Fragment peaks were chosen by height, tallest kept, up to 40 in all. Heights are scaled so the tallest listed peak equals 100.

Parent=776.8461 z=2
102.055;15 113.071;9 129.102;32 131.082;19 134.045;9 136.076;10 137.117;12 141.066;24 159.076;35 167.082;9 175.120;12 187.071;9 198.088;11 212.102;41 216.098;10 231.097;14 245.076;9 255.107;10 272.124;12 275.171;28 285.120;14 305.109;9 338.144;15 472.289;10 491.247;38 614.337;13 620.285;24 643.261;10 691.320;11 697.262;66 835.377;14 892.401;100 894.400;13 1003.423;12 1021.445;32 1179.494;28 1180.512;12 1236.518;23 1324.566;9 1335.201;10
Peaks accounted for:
275.17,y3 +GAK
491.25,y5 +SE
620.29,y6 +E
691.32,y7 +A
835.38,y9 +GS
892.40,y10 +G
1021.45,y11 +E
1179.49,y13 +GT
1236.52,y14 +G
159.08,b2 +GT
129.10,y1-H2O
1003.42,y11-H2O
141.07,b2-H2O
212.10,b3-H2O
643.26,b8-H2O
131.08,a2
187.07,int EG
198.09,int ASG-H2O
216.10,int ASG
231.10,int TE
102.06,imm(E)
First choice: GTASGGTEGGSAESEGAK - very strong, 99%
Modifications: none
Elemental formula: C59H97N19O30
Precursor mass error: +8.2 ppm
Bonds covered: 10 of 17
From protein: Heterogeneous nuclear ribonucleoprotein D0 (HNRNPD, Q14103)
Position in protein: 50-67
Neutral mass: 1551.678 Da

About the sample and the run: This sample is of Homo sapiens origin. Conditions of this sample: material: breast tumour tissue (FFPE) spiked with super-SILAC mix. Tandem mass spectra were obtained by HCD.